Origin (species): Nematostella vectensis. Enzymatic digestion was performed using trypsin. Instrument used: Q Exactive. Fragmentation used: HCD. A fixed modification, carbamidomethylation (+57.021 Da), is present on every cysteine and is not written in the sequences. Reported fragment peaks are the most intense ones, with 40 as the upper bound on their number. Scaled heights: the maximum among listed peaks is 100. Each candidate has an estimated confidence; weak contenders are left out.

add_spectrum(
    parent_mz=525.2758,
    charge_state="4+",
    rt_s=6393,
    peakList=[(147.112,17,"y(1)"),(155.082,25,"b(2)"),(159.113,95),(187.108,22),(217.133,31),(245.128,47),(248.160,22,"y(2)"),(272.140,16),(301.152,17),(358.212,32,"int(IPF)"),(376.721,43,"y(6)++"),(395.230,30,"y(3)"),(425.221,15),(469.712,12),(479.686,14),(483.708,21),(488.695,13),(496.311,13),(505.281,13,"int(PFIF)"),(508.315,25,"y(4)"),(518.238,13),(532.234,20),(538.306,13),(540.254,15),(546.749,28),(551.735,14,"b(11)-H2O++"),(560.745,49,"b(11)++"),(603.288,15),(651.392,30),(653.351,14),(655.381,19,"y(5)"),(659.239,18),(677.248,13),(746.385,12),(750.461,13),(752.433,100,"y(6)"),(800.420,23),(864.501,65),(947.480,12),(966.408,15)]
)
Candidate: GPSSESMHLGHLIPFIFTK
Match confidence: very likely, 90%
Mods: none | Calculated monoisotopic mass: 2097.0717 Da | Cleavages seen: 8 of 18 | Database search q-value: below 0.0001 | Protein: Tryptophan--tRNA ligase, cytoplasmic (NEMVEDRAFT_v1g217048, A7ST23) | Residues: 87-105 | Species: Nematostella vectensis | Observed mass: 2097.074 Da